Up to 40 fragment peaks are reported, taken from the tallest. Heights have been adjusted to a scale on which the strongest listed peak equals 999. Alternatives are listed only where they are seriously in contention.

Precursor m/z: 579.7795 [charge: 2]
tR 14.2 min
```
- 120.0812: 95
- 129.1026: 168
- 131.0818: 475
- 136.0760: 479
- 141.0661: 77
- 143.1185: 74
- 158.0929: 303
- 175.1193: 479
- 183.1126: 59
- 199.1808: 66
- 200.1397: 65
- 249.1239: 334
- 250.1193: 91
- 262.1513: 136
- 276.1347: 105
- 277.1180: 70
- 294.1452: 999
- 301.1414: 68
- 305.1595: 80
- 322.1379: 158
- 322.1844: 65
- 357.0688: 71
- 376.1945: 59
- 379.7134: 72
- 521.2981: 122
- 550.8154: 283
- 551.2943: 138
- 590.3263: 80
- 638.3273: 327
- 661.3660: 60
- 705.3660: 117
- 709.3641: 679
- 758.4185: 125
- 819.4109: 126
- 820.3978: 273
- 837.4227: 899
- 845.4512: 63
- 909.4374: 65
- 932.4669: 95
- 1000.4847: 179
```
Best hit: (+57.02)-TYQASSAAFR
P(correct): 75%
Other contenders: something else - 25%
Ion assignments:
```
- 120.0812: 95 (imm(F))
- 129.1026: 168 (n/a)
- 131.0818: 475 (a_1)
- 136.0760: 479 (imm(Y))
- 141.0661: 77 (n/a)
- 143.1185: 74 (n/a)
- 158.0929: 303 (y_1-NH3)
- 175.1193: 479 (y_1)
- 183.1126: 59 (n/a)
- 199.1808: 66 (n/a)
- 200.1397: 65 (n/a)
- 249.1239: 334 (n/a)
- 250.1193: 91 (n/a)
- 262.1513: 136 (n/a)
- 276.1347: 105 (n/a)
- 277.1180: 70 (n/a)
- 294.1452: 999 (a_2)
- 301.1414: 68 (n/a)
- 305.1595: 80 (y_2-NH3)
- 322.1379: 158 (b_2)
- 322.1844: 65 (y_2)
- 357.0688: 71 (n/a)
- 376.1945: 59 (y_3-NH3)
- 379.7134: 72 (n/a)
- 521.2981: 122 (n/a)
- 550.8154: 283 (n/a)
- 551.2943: 138 (y_5)
- 590.3263: 80 (n/a)
- 638.3273: 327 (y_6)
- 661.3660: 60 (n/a)
- 705.3660: 117 (n/a)
- 709.3641: 679 (y_7)
- 758.4185: 125 (n/a)
- 819.4109: 126 (y_8-H2O)
- 820.3978: 273 (y_8-NH3)
- 837.4227: 899 (y_8)
- 845.4512: 63 (n/a)
- 909.4374: 65 (n/a)
- 932.4669: 95 (n/a)
- 1000.4847: 179 (y_9)
```

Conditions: The sample is from Homo sapiens. Experimental condition: strain: MHCC97H; material: cells; genotype: overexpression of Myc-tagged TNFAIP1; treatment: anti-Myc co-immunoprecipitation; extract: anti-Myc pull-down, in-gel tryptic digest. Cleavage enzyme: trypsin. Peptides were fragmented with HCD and the spectra were recorded on Q Exactive HF-X.